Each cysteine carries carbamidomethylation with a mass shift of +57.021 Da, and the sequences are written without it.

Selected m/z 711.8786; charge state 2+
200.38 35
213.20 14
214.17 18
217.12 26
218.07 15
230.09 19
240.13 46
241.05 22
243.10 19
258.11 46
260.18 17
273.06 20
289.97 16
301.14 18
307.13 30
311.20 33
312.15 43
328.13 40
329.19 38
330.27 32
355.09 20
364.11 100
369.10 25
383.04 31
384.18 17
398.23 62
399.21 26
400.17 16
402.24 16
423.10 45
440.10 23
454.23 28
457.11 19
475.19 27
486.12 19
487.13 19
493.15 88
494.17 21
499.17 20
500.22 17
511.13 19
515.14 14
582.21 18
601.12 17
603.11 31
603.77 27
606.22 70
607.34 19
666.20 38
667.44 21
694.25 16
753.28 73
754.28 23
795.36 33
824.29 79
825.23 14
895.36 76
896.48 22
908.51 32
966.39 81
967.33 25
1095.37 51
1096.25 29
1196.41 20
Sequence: GKSELIEGADYLK
Chance of being right: 90%
Mods: none
Monoisotopic mass: 1421.7402 Da
Share of listed intensity explained: 16%
Cleavages seen: 7 of 12
From protein: Putative hydrolase YtaP (ytaP, O34973)
Protein's organism: Bacillus subtilis
Precursor neutral mass: 1421.743 Da
Residues whose order the peaks leave open: G1-S3, G8-D10, L12-K13
Ion assignments: 243.10 = y2-NH3; 260.18 = y2; 273.06 = b3; 398.23 = y7++; 402.24 = b4; 423.10 = y3; 487.13 = a5; 511.13 = y9++; 515.14 = b5; 666.20 = y6; 795.36 = y7; 908.51 = y8

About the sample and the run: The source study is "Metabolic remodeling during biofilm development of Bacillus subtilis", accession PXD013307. The biological material was derived from Bacillus subtilis subsp. subtilis NCIB 3610 = ATCC 6051 = DSM 10. Sample details: strain: NCIB 3610; material: pellicle biofilm cells; time: 32 h. The peptides result from digestion with trypsin. For these spectra the fragmentation method was HCD. Low-resolution MS/MS; allow 0.5 m/z on fragment masses.